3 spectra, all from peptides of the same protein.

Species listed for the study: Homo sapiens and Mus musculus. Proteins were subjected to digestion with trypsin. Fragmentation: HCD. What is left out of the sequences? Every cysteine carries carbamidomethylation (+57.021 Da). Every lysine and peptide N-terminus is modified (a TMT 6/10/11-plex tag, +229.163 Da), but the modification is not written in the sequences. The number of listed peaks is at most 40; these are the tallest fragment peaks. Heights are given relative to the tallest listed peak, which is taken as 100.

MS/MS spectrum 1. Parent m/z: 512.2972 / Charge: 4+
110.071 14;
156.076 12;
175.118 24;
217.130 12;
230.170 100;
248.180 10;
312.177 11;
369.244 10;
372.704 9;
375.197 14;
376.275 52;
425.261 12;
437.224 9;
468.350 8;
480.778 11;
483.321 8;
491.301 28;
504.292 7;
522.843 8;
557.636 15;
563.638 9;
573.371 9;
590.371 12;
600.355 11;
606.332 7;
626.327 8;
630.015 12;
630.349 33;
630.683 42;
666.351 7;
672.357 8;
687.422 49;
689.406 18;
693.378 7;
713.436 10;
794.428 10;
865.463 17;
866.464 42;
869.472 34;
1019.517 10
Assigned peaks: y1+ +K 376.275 | y2+ +D 491.301 | y3+ +V 590.371 | y4+ +P 687.422 | y5++ +K 522.843 | y6++ +T 573.371 | b2+ +RP 483.321 | b10+++ 557.636 | b3-NH3+ 626.327 | intact tag 230.170
Best hit: RPCEETKPVDK
Certainty: secure, 99%
Next best: none close

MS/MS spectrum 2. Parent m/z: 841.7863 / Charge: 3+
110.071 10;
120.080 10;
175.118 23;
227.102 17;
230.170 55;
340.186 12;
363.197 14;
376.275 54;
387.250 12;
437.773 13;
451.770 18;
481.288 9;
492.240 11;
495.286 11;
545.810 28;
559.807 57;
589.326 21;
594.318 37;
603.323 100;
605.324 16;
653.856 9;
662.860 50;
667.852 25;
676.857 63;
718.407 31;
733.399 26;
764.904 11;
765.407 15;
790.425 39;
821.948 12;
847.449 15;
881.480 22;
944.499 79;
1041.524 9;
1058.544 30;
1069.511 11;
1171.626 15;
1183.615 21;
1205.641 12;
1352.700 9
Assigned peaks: y1+ +R 175.118 | y3+ +TS 363.197 | y4+ +E 492.240 | y5+ +L 605.324 | y6+ +L 718.407 | y7+ +E 847.449 | y8+ +P 944.499 | y9+ +N 1058.544 | y10+ +L 1171.626 | b3++ +KGE 387.250 | b4++ +E 451.770 | b5++ +S 495.286 | b6++ +E 559.807 | b7+ +S 1205.641 | b7++ 603.323 | b8+ +F 1352.700 | b8++ 676.857 | b9++ +L 733.399 | b10++ +N 790.425 | y9-NH3+ 1041.524 | b7-H2O++ 594.318 | b8-H2O++ 667.852 | int PE 227.102 | int PEL 340.186 | F immonium 120.080 | intact tag 230.170
Best hit: KGEESESFLNPELLETSR
Certainty: secure, 99%
Next best: none close

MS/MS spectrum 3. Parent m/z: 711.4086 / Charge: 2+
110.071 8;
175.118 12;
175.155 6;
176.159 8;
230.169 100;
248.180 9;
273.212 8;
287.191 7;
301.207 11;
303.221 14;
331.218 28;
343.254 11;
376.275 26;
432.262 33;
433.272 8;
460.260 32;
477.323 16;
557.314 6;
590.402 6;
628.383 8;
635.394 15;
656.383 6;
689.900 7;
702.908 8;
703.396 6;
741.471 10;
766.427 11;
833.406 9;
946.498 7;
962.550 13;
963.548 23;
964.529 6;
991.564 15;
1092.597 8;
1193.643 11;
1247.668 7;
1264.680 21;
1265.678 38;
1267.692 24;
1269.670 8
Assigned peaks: y1+ +K 376.275 | y2+ +T 477.323 | y4+ +GT 635.394 | y5+ +M 766.427 | y7+ +PV 962.550 | b1+ +T 331.218 | b2+ +E 460.260 | b3+ +P 557.314 | b4+ +V 656.383 | a1+ 303.221 | a2+ 432.262 | a4+ 628.383 | intact tag 230.169
Best hit: TEPVMGTTK
Certainty: secure, 99%
Next best: none close

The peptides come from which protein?
E3 ubiquitin-protein ligase RBBP6 (Rbbp6, P97868, Mus musculus).